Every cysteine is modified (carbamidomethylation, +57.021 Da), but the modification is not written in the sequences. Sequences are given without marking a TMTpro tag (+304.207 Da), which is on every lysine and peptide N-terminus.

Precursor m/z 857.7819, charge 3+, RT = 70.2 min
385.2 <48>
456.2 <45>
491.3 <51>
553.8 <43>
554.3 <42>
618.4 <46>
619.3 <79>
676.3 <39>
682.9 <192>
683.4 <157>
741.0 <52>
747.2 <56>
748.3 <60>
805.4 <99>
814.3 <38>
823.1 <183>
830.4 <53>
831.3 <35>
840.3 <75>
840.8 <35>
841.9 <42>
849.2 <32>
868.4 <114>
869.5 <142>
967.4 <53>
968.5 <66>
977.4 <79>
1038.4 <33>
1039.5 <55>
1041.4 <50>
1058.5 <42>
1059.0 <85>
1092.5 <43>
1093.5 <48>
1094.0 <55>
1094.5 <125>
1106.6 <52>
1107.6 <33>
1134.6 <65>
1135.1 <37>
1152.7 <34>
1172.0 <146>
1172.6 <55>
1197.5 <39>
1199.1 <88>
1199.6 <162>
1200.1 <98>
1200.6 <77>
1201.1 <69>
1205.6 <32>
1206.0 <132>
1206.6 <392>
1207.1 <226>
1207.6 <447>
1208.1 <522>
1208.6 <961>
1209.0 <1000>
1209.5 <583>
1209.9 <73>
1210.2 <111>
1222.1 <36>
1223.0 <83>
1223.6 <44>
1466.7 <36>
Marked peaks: 385.2 -> y3, 456.2 -> y4, 1106.6 -> y7, 553.8 -> y7++, 618.4 -> y8++, 682.9 -> y9++, 491.3 -> b2, 619.3 -> b3, 805.4 -> b4, 1092.5 -> b7, 1207.6 -> b8, 1058.5 -> b13++, 1094.5 -> b14++, 1199.1 -> b16++, 1107.6 -> y7 13C
Suggested sequence: GEQWSAEDEEAFKAPIR
Certainty: confident, 99%
Close rivals: none in contention
Error: -0.9 ppm
Intensity explained: 18%
Bond coverage: 10 of 16
Protein match: Methylcrotonyl-CoA carboxylase carboxyl transferase subunit (KY5_2916, A0A291Q923)
Species: Streptomyces formicae
Precursor neutral mass: 2570.324 Da
Residues whose order the peaks leave open: G1-E2, S5-E7, A11-K13, P15-I16

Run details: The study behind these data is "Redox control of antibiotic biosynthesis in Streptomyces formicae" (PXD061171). Organism: Streptomyces formicae. Sample conditions: material: whole-cell biomass; medium: SFM agar; time: 5 days growth. Digested with trypsin. Setup: Orbitrap Eclipse, CID. Fragment masses are of low resolution, good to about 0.5 m/z.